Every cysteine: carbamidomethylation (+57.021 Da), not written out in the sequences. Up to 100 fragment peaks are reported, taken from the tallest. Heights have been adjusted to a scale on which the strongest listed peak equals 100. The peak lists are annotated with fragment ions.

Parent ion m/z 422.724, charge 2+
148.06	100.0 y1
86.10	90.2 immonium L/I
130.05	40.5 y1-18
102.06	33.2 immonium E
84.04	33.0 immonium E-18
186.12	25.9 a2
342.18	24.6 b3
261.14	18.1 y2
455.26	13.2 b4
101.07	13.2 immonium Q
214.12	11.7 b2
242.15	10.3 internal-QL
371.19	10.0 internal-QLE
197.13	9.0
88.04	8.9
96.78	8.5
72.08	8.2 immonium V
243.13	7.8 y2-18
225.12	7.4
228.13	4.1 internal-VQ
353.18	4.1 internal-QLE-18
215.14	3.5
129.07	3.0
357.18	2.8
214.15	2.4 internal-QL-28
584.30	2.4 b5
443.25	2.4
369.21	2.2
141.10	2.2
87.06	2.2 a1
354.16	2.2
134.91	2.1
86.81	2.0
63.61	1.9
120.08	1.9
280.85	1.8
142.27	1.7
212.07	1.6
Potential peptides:
1. NVQLELE - 99%
Chemical formula: C36H61N9O14 | Theoretical neutral mass: 843.4338 Da | Bonds covered: 5 of 6 | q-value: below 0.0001 | Source protein: RNA-binding protein Hfq (hfq, O31796) | Residues: 67-73 | Protein's organism: Bacillus subtilis | Measured neutral mass: 843.433 Da

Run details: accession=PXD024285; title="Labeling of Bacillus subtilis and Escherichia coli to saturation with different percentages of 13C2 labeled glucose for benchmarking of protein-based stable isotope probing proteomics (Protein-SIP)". Species in the dataset: Escherichia coli and Bacillus subtilis subsp. subtilis 6051-HGW. Conditions of this sample: strain: ATCC 6051; material: cells; medium: Bacillus minimal medium with glucose; treatment: glucose-2-13C labeling; dose: 0% 13C2 glucose (natural abundance). Proteolysis was carried out with trypsin. Fragmentation was carried out by HCD, with Q Exactive Plus as the instrument.